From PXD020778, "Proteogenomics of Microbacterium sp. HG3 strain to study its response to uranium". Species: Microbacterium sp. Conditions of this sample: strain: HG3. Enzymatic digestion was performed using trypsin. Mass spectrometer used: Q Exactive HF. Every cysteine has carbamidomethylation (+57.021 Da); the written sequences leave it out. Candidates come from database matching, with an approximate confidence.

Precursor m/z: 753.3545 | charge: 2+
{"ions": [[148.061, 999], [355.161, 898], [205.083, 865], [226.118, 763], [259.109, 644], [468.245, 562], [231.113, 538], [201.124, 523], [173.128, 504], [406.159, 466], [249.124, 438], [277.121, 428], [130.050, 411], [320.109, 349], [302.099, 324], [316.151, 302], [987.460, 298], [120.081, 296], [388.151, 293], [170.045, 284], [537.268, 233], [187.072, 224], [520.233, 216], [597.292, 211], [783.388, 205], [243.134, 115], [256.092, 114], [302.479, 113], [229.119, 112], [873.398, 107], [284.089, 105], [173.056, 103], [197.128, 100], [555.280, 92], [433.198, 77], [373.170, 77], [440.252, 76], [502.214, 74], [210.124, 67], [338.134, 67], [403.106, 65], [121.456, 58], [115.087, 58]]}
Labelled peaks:
  148.061 y(1) +E
  205.083 y(2) +G
  320.109 y(3) +D
  433.198 y(4) +L
  520.233 y(5) +S
  987.460 y(9)
  277.121 b(2) +EF
  406.159 b(3) +E
  873.398 b(7)
  130.050 y(1)-H2O
  187.072 y(2)-H2O
  302.099 y(3)-H2O
  502.214 y(5)-H2O
  259.109 b(2)-H2O
  388.151 b(3)-H2O
  249.124 a(2)
  173.056 int. DG
  173.128 int. LS-CO
  201.124 int. LS
  226.118 int. PQ
  229.119 int. LD
  243.134 int. EL
  316.151 int. SLD
  355.161 int. PQE
  373.170 int. SLDG
  468.245 int. ELPQ
  555.280 int. PQELS
  120.081 F immonium
Peptide matches:
1. EFELPQELSLDGE | 75%
2. EFEIPQELSLDGE | 25%
These differ only by I and L, which have the same mass.
Measured neutral mass: 1504.694 Da